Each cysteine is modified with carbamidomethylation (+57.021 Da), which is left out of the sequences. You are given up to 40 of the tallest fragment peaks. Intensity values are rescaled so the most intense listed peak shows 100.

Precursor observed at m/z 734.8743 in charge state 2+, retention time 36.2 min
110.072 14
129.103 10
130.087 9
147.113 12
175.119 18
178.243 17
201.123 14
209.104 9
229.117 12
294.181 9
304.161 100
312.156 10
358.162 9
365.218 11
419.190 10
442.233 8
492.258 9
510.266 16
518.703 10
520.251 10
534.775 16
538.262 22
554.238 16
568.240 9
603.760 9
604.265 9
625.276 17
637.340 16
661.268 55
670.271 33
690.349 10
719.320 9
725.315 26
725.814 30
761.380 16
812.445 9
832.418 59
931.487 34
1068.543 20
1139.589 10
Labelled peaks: y1 +R (175.119), y2 +E (304.161), y3 +N[+0.9840] (419.190), y7 (761.380), y8 +A (832.418), y9 +V (931.487), y10 +H (1068.543), y10++ (534.775), y11 +A (1139.589), b5 (538.262), b6 +V (637.340), b3-H2O (312.156), b5-H2O (520.251), a5 (510.266), internal-SI (201.123), internal-AH (209.104), imm H (110.072)
What it could be: {"ESIAHVASIAAN[+0.9840]ER": "99%"}
Modified residues: deamidation on N12; Molecular formula: C61H101N19O23; Calculated mass: 1467.7318 Da; Precursor error: +1.5 ppm; Intensity explained: 53%; Bond coverage: 8 of 13; Residues whose order the peaks leave open: E1-I3, S8-A11

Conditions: The biological source of the sample is Moorella thermoacetica ATCC 39073. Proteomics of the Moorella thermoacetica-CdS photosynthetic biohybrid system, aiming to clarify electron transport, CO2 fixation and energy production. Recorded for this sample: strain: ATCC 39073. Enzymatic digestion was performed using trypsin. Acquired on Orbitrap Fusion Lumos with HCD.